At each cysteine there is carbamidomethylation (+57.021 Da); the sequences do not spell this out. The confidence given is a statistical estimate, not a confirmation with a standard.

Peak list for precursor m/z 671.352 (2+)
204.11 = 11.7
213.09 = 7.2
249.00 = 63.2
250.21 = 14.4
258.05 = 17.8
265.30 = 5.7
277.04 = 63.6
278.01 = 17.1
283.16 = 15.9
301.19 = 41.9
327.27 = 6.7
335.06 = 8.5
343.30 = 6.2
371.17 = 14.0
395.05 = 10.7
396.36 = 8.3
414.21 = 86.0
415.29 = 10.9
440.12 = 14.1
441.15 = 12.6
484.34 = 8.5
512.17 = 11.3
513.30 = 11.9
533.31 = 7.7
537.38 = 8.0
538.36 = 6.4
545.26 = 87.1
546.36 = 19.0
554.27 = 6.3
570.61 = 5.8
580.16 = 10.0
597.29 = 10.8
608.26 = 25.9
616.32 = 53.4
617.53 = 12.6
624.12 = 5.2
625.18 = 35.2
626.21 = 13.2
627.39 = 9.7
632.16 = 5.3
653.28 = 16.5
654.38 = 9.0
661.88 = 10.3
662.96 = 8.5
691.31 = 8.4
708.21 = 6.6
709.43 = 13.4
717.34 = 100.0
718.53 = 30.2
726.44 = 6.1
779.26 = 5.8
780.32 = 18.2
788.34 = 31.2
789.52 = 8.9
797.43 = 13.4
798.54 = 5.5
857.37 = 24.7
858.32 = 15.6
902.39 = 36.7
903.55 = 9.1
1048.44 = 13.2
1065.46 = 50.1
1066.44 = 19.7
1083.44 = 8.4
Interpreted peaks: 204.11 y2, 335.06 y3, 545.26 y5, 616.32 y6, 717.34 y7, 788.34 y8, 902.39 y9, 1065.46 y10, 533.31 y10^2+, 277.04 b2, 440.12 b3, 554.27 b4, 625.18 b5, 726.44 b6, 797.43 b7, 1048.44 y10-NH3, 608.26 b5-NH3, 708.21 b6-H2O, 779.26 b7-H2O, 780.32 b7-NH3, 249.00 a2, 597.29 a5, 546.36 y5 iso1, 626.21 b5 iso1, 718.53 y7 iso1, 789.52 y8 iso1, 798.54 b7 iso1, 903.55 y9 iso1, 1066.44 y10 iso1
Ranked matches:
1. IYYNATAPLMGK [99%]
PTMs: none
Calculated mass: 1340.6799 Da
Matched intensity: 61%
Bond coverage: 8 of 11
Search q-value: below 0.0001
Organism: Escherichia coli
Precursor neutral mass: 1340.689 Da
Order taken from the database: I1-Y2, P8-L9, G11-K12

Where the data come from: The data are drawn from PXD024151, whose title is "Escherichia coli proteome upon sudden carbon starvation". Organism: Escherichia coli. Conditions of this sample: material: cells. The digest was prepared with trypsin. Spectra were recorded on LTQ Orbitrap Elite using CID fragmentation. Low-resolution MS/MS; allow 0.5 m/z on fragment masses.